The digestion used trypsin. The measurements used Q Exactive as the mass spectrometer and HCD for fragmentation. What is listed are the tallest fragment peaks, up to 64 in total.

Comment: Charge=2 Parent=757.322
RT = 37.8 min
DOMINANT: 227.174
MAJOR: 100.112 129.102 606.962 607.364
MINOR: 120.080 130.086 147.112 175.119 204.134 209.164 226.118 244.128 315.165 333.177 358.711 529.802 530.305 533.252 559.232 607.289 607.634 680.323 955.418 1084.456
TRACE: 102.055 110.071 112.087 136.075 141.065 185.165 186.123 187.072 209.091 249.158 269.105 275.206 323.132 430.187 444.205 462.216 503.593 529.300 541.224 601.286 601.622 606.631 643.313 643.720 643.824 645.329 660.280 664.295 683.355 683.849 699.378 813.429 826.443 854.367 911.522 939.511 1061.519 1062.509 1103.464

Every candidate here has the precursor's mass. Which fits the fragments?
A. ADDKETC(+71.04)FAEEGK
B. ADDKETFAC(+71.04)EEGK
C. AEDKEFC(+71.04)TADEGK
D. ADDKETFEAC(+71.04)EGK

A fits best.

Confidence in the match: 0.90
Annotated peaks:
immonium E 102.055
immonium F 120.080
y1-H2O 129.102
y1-NH3 130.086
y1 147.112
y2-H2O 186.123
b2 187.072
y2 204.134
y3-H2O 315.165
y3 333.177
b4 430.187
y4-H2O 444.205
y4 462.216
y5 533.252
b5-H2O 541.224
b5 559.232
b6 660.280
y11^2 664.295
y6 680.323
y7 854.367
y8 955.418
y9 1084.456